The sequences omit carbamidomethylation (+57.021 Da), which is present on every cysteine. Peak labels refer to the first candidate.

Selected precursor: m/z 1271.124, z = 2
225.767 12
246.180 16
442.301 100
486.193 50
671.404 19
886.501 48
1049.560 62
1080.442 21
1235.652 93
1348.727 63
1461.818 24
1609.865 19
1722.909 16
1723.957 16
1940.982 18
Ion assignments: [(246.180, "y2"), (442.301, "y4"), (671.404, "y7"), (886.501, "y9"), (1049.560, "y10"), (1235.652, "y11"), (1348.727, "y12"), (1461.818, "y13"), (1722.909, "y15"), (486.193, "b5"), (1080.442, "b10")]
Putative peptide: DANNADFANFLLWYSQAGTPVVK (strong, 90%)
Modifications: none | Molecular formula: C117H169N29O35 | Theoretical neutral mass: 2540.2336 Da | Explained intensity: 89% | Bonds covered: 10 of 22 | Source protein: Peptidase M1 alanyl aminopeptidase C-terminal domain-containing protein (A0A3Q7HW79) | Observed mass: 2540.233 Da | Residues whose order the peaks leave open: D1-A5, D6-A8, N9-F10, S15-Q16, A17-T19, P20-V21, V22-K23

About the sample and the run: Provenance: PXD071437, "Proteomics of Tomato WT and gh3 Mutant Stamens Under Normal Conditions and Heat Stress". Derived from Solanum lycopersicum. Recorded for this sample: strain: Micro-Tom; material: stamens from 10 mm floral buds. Cleavage enzyme: trypsin. The peptides were measured on Q Exactive.